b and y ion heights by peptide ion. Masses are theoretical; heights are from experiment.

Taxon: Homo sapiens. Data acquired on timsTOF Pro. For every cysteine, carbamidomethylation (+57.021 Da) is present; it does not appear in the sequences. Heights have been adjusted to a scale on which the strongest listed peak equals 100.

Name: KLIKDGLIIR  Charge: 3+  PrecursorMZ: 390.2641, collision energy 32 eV
401.287 100 y3
483.365 33 b4
514.371 12 y4
571.393 72 y5
686.420 29 y6
814.515 68 y7
927.599 61 y8

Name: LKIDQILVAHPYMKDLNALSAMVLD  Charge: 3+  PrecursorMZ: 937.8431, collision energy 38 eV
242.186 55 b2
247.129 56 y2
462.300 71 b8++
470.297 38 b4
477.238 100 y4
635.307 79 y6
711.440 62 b6
824.524 53 b7
923.592 27 b8
997.051 6 b17++
1032.569 40 b18++
1089.111 48 b19++
1131.688 42 b10
1168.146 51 b21++
1229.129 73 y22++
1283.200 44 b23++

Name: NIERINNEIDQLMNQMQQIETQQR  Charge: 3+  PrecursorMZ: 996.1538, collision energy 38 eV
431.236 38 y3
515.767 60 y8++
532.284 64 y4
581.288 37 y9++
645.317 50 y10++
661.326 46 y5
670.334 51 b11++
726.876 64 b12++
740.405 44 b6
767.859 60 y12++
774.410 42 y6
792.396 84 b13++
824.401 28 y13++
902.469 42 y7
913.447 50 b15++
945.943 55 y15++
978.967 42 b16++
983.490 28 b8
1030.528 40 y8
1042.996 28 b17++
1096.575 27 b9
1107.026 100 b18++
1161.568 28 y9
1163.568 55 b19++
1278.613 32 b21++
1339.660 34 b11
1406.671 45 b23++
1534.710 36 y12

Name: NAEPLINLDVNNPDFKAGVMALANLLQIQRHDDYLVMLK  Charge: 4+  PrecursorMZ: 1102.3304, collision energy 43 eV
315.130 82 b3
525.267 90 b5
638.351 100 b6
752.394 70 b7
865.478 50 b8
980.505 27 b9
1035.562 99 y17++
1077.038 19 b20++

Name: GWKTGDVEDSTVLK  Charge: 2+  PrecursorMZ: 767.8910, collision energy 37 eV
260.197 88 y2
359.265 47 y3
372.203 24 b3
473.251 100 b4
547.345 29 y5
744.367 86 b7
791.415 38 y7
890.483 27 y8
1062.531 63 y10
1075.469 30 b10
1163.579 40 y11
1291.674 17 y12